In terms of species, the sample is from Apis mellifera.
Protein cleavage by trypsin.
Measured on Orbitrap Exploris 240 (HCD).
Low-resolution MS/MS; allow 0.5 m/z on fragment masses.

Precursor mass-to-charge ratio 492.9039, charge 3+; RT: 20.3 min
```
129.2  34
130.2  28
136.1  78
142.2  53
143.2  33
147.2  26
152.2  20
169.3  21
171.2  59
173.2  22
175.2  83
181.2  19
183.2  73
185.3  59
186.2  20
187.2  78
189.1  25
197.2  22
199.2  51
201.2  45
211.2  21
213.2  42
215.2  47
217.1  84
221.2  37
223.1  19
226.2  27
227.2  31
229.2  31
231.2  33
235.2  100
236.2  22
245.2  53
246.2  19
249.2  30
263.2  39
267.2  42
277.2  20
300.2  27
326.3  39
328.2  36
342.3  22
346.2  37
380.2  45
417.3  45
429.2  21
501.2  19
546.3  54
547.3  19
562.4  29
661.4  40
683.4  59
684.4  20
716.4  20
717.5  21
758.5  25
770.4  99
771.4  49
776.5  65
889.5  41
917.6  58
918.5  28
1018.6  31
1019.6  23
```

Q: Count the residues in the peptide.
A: 12 residues.

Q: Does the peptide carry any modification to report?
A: No.

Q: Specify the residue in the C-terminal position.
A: R, arginine.

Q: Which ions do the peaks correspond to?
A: y1 175.2, y3 417.3, y4 546.3, y5 683.4, y5^2 342.3, y6 770.4, y7 917.6, y8 1018.6, b2 215.2, b2-H2O 197.2, a2 187.2, y4 iso1 547.3, y5 iso1 684.4, y6 iso1 771.4, y7 iso1 918.5, y8 iso1 1019.6

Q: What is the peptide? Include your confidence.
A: LTDETFSHELER
Certainty: 99%
Next best: none found

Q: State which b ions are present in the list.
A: b2.

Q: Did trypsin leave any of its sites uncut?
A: Missed cleavages: none.